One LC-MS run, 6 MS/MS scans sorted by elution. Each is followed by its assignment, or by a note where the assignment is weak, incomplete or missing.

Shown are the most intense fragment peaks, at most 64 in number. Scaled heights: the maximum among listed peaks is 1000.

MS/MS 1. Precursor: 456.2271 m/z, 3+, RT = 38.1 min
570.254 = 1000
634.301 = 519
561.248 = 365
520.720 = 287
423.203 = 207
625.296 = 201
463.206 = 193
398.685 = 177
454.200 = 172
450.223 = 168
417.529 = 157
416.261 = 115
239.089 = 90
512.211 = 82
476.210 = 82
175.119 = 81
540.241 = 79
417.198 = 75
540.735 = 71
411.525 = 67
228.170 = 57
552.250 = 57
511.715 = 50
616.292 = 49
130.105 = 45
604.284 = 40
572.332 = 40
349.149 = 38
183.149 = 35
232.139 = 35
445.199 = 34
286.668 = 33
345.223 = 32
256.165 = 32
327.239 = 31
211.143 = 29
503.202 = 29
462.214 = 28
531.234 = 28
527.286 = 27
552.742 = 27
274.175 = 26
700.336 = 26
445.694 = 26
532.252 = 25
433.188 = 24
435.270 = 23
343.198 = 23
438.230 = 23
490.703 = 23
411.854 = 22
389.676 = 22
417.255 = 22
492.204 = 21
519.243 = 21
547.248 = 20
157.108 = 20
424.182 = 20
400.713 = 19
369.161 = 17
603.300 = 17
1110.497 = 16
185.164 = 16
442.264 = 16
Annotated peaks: 157.108: y1-H2O, 175.119: y1, 211.143: b2-NH3, 228.170: b2, 232.139: y2, 327.239: b3, 343.198: KVD internal, 345.223: y3, 349.149: y7^2+, 389.676: y8-H2O^2+, 398.685: y8^2+, 416.261: y4, 423.203: y12^3+, 442.264: b4, 450.223: p-H2O^3+, 454.200: y9-H2O^2+, 463.206: y9^2+, 476.210: b9^2+, 511.715: y10-H2O^2+, 512.211: y10-NH3^2+, 520.720: y10^2+, 561.248: y11-H2O^2+, 570.254: y11^2+, 625.296: y12-H2O^2+, 634.301: y12^2+
Rank 1: VKVDEVGGEALGR + a calcium ion in place of two protons (+37.947 Da) (site open), fairly high

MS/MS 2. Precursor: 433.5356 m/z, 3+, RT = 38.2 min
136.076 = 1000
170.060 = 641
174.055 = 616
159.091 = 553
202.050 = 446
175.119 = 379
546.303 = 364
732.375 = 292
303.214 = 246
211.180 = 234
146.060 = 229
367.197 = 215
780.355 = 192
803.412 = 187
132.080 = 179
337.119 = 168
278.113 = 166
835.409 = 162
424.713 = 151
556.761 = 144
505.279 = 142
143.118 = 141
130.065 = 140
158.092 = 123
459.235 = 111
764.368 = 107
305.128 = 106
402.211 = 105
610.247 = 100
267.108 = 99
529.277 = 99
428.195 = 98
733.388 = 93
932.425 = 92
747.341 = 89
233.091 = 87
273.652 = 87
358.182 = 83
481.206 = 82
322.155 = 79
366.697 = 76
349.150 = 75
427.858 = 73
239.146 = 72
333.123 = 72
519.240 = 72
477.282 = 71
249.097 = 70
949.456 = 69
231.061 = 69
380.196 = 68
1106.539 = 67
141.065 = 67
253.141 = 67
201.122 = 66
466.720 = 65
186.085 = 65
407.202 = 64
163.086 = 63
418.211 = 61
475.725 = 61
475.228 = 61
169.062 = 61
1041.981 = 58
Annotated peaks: 136.076: immonium Y, 158.092: y1-NH3, 159.091: immonium W, 175.119: y1, 273.652: y4^2+, 303.214: y2, 322.155: a2, 349.150: YNA internal, 418.211: y6^2+, 427.858: p-NH3^3+, 428.195: p-NH3^3+ iso1, 466.720: y7-NH3^2+, 475.228: y7^2+, 475.725: y7^2+ iso1, 529.277: y4-NH3, 546.303: y4, 556.761: y8^2+, 747.341: y5-NH3, 764.368: y5, 835.409: y6, 932.425: y7-NH3, 949.456: y7
Rank 1: WYNAW(diox)NEKR, fairly high

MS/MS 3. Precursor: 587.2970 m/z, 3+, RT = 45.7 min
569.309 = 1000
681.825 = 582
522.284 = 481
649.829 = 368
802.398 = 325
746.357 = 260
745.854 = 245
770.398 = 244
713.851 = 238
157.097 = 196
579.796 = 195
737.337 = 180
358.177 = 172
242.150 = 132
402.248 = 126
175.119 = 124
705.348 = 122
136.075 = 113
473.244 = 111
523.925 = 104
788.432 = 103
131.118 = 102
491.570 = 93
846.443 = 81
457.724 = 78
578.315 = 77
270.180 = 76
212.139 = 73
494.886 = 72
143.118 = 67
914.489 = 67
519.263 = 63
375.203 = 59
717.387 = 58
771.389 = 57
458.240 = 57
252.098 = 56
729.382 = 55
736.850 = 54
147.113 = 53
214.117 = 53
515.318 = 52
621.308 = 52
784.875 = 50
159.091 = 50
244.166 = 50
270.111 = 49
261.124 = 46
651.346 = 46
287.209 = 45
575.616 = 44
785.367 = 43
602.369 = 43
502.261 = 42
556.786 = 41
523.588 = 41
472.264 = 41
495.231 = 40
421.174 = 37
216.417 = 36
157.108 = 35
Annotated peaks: 157.097: b2, 157.108: y1-H2O, 175.119: y1, 270.180: b3, 402.248: y3, 522.284: y9^2+, 579.796: y10^2+, 649.829: y12-CH4SO^2+, 681.825: y12^2+, 713.851: y13-CH4SO^2+, 736.850: y13-H2O^2+, 737.337: y13-NH3^2+, 745.854: y13^2+, 746.357: y13^2+ iso1, 770.398: y14-CH4SO^2+, 784.875: b15-NH3^2+, 802.398: y14^2+
Rank 1: GVLQGM(ox)N(deam)GRLAEDVQR, fairly high

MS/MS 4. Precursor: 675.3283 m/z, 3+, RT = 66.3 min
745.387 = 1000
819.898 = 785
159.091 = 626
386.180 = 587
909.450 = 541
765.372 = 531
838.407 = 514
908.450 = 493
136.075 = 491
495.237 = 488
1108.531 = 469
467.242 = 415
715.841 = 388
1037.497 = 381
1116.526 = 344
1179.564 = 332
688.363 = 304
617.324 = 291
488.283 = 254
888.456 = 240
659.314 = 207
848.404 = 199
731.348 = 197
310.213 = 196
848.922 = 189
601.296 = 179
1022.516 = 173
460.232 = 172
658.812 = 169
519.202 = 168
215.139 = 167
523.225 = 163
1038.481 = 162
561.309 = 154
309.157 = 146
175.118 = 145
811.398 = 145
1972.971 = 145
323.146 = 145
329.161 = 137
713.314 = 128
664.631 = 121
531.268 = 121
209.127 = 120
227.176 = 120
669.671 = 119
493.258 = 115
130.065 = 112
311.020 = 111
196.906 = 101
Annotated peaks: 136.075: immonium Y, 159.091: immonium W, 175.118: y1, 209.127: y3^2+, 329.161: b3, 386.180: b4, 488.283: y4, 617.324: y5, 688.363: y6, 745.387: y7, 908.450: y8, 909.450: y8 iso1, 1037.497: y9, 1108.531: y10
Rank 1: AAWGKIGGDGAEYGAEALER picked at isotope +3, fairly high

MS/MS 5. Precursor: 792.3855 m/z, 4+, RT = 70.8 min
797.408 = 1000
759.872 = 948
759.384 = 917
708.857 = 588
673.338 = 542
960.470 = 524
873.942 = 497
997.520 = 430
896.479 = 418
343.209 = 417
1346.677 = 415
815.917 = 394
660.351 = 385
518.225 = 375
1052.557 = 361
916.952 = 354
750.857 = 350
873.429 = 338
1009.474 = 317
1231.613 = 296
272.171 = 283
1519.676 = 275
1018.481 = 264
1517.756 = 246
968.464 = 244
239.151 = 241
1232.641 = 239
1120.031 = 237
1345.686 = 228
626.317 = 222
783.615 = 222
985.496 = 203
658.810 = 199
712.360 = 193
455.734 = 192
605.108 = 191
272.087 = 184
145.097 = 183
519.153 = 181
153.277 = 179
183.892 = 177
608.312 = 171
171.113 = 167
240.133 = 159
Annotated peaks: 171.113: GL internal, 239.151: b2-H2O, 240.133: b2-NH3, 272.171: y2, 343.209: y3, 455.734: b9-H2O^2+, 518.225: PTGFD internal, 626.317: b6-NH3, 658.810: b13-H2O^2+, 660.351: y5, 673.338: y11^2+, 708.857: y12^2+, 712.360: b7-H2O, 750.857: y13-NH3^2+, 759.384: y13^2+, 797.408: y6, 815.917: y14^2+, 873.429: y15^2+, 896.479: y7, 916.952: y16^2+, 960.470: y17^2+, 968.464: b19^2+, 985.496: b10, 997.520: y8, 1009.474: y18-NH3^2+, 1120.031: y20^2+, 1231.613: y10, 1345.686: y11, 1517.756: y13, 1519.676: b15-NH3
Rank 1: QKTGLDSPTGFDSSDITANSFTVHW(diox)VAPR, fairly high

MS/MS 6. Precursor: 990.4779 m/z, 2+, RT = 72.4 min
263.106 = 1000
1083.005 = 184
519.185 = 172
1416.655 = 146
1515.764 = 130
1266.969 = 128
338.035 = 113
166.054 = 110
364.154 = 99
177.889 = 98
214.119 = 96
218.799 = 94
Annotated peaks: 166.054: y1, 263.106: y2, 364.154: y3, 1416.655: b13, 1515.764: b14
Rank 1: IMEQGGAHFINAFVTTPM(ox), medium; or IMEQGGAHFINAFVTTP(ox)M, very low
Same sequence; the site is what is uncertain.

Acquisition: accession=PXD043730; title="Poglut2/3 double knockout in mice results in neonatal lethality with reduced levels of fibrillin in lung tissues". Taxon: Mus musculus. The sample was digested using trypsin. How were the spectra acquired? On Q Exactive, using HCD.